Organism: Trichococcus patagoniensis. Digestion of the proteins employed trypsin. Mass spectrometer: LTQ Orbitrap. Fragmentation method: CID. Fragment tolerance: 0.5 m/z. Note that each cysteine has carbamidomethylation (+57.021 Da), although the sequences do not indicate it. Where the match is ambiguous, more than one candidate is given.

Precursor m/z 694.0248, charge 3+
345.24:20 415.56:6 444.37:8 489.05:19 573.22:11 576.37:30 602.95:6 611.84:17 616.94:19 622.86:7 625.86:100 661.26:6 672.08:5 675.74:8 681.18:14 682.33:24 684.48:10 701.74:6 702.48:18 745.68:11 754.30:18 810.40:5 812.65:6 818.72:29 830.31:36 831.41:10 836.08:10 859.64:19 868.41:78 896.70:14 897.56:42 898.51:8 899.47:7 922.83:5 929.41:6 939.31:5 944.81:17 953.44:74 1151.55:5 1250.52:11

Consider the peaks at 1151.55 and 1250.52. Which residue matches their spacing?
The gap is 98.97, which matches valine (V), residue mass 99.07.

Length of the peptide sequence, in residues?
Number of residues: 20.

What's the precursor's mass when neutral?
Multiplying (m/z − 1.00728) by 3 gives a neutral mass of 2079.053 Da.

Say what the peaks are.
y4 at 444.37 | y5 +E at 573.22 | y6 +E at 702.48 | y7 +Q at 830.31 | y7^2+ at 415.56 | y8 +V at 929.41 | y12^2+ at 622.86 | b12 at 1151.55 | b13 +V at 1250.52 | b13^2+ at 625.86 | b15^2+ +QE at 754.30 | b16^2+ +E at 818.72 | b17^2+ +V at 868.41 | b18^2+ +G at 896.70 | b19^2+ +L at 953.44 | b13-H2O^2+ at 616.94 | a7 at 661.26 | y3 or b7^2+ at 345.24 | b12^2+ or b6 at 576.37 | b14-H2O^2+ or b14-NH3^2+ at 681.18 | b15-H2O^2+ or b15-NH3^2+ at 745.68 | y16^2+ or b17-H2O^2+ at 859.64 | b19-H2O^2+ or b19-NH3^2+ at 944.81 | y7 iso1 at 831.41

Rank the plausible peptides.
* AGHPNVIFSGGNVQEEVGLR [0.99]

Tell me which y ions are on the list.
y4, y5, y6, y7, y8 and y12.

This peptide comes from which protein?
Putative aminopeptidase FrvX (C8U37_10167, A0A2T5IQY4), residues 199 to 218.

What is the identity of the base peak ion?
Ion: b13^2+. m/z: 625.86. Corresponds to the first 13 residues (AGHPNVIFSGGNV), charge 2+.

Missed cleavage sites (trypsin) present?
No missed cleavages.